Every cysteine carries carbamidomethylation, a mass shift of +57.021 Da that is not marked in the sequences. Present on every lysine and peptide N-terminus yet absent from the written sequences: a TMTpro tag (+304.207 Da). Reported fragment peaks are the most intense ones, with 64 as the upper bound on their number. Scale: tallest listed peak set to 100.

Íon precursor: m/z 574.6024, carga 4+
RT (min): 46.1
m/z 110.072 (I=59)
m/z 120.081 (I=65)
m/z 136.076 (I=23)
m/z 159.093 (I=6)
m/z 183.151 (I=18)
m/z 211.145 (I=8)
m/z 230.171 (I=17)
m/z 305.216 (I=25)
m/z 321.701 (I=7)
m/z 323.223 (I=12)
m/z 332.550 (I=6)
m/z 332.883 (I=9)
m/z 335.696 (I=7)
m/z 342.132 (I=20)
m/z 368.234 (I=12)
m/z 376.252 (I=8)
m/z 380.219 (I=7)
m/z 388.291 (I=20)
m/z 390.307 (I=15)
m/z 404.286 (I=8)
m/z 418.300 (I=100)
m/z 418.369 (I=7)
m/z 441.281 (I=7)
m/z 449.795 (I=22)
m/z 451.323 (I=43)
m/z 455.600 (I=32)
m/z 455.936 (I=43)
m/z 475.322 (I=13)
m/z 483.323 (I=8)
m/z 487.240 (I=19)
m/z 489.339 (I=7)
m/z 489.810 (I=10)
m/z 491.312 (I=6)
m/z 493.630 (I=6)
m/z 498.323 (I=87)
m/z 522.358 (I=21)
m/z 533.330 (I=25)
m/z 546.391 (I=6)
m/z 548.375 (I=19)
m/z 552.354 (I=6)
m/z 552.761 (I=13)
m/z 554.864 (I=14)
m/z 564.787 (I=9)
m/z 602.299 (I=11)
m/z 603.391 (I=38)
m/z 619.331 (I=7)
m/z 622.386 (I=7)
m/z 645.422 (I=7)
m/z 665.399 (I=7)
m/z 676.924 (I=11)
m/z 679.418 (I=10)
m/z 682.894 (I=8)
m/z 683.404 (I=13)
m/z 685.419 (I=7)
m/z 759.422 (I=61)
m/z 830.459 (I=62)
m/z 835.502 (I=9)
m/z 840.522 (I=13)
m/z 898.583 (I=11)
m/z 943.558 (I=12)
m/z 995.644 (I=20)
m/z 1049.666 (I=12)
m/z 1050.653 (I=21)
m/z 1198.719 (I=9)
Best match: LPEDAIFPLPPPRPK [98%]
Modified residues: only the fixed ones | Calculated monoisotopic mass: 2294.3648 Da | Backbone bonds with an ion: 10 of 14 | Protein: ADP-ribosylation factor-binding protein GGA1 (Gga1, Q8R0H9) | Position in protein: 151-165 | Precursor neutral mass: 2294.380 Da | Residues whose order the peaks leave open: P2-D4, P11-R13
Assignments:
m/z 110.072 (I=59) <unassigned>
m/z 120.081 (I=65) <imm F>
m/z 136.076 (I=23) <unassigned>
m/z 159.093 (I=6) <unassigned>
m/z 183.151 (I=18) <internal PL-CO>
m/z 211.145 (I=8) <internal PL>
m/z 230.171 (I=17) <unassigned>
m/z 305.216 (I=25) <whole tag>
m/z 321.701 (I=7) <unassigned>
m/z 323.223 (I=12) <unassigned>
m/z 332.550 (I=6) <y(6)+++>
m/z 332.883 (I=9) <unassigned>
m/z 335.696 (I=7) <unassigned>
m/z 342.132 (I=20) <internal PED>
m/z 368.234 (I=12) <unassigned>
m/z 376.252 (I=8) <unassigned>
m/z 380.219 (I=7) <unassigned>
m/z 388.291 (I=20) <unassigned>
m/z 390.307 (I=15) <a(1)>
m/z 404.286 (I=8) <unassigned>
m/z 418.300 (I=100) <b(1)>
m/z 418.369 (I=7) <unassigned>
m/z 441.281 (I=7) <y(5)-NH3++>
m/z 449.795 (I=22) <y(5)++>
m/z 451.323 (I=43) <y(1)>
m/z 455.600 (I=32) <unassigned>
m/z 455.936 (I=43) <unassigned>
m/z 475.322 (I=13) <unassigned>
m/z 483.323 (I=8) <unassigned>
m/z 487.240 (I=19) <unassigned>
m/z 489.339 (I=7) <unassigned>
m/z 489.810 (I=10) <y(6)-NH3++>
m/z 491.312 (I=6) <unassigned>
m/z 493.630 (I=6) <unassigned>
m/z 498.323 (I=87) <y(6)++>
m/z 522.358 (I=21) <unassigned>
m/z 533.330 (I=25) <unassigned>
m/z 546.391 (I=6) <unassigned>
m/z 548.375 (I=19) <y(2)>
m/z 552.354 (I=6) <unassigned>
m/z 552.761 (I=13) <unassigned>
m/z 554.864 (I=14) <y(7)++>
m/z 564.787 (I=9) <unassigned>
m/z 602.299 (I=11) <unassigned>
m/z 603.391 (I=38) <y(8)++>
m/z 619.331 (I=7) <unassigned>
m/z 622.386 (I=7) <unassigned>
m/z 645.422 (I=7) <unassigned>
m/z 665.399 (I=7) <unassigned>
m/z 676.924 (I=11) <y(9)++>
m/z 679.418 (I=10) <unassigned>
m/z 682.894 (I=8) <unassigned>
m/z 683.404 (I=13) <unassigned>
m/z 685.419 (I=7) <unassigned>
m/z 759.422 (I=61) <b(4)>
m/z 830.459 (I=62) <b(5)>
m/z 835.502 (I=9) <unassigned>
m/z 840.522 (I=13) <unassigned>
m/z 898.583 (I=11) <y(5)>
m/z 943.558 (I=12) <unassigned>
m/z 995.644 (I=20) <y(6)>
m/z 1049.666 (I=12) <unassigned>
m/z 1050.653 (I=21) <unassigned>
m/z 1198.719 (I=9) <unassigned>

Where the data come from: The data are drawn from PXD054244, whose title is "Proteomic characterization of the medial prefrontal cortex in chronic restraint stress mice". This one is from Mus musculus. The sample: material: medial prefrontal cortex. The proteins underwent trypsin digestion. Measurements were performed with Orbitrap Fusion Lumos as the instrument.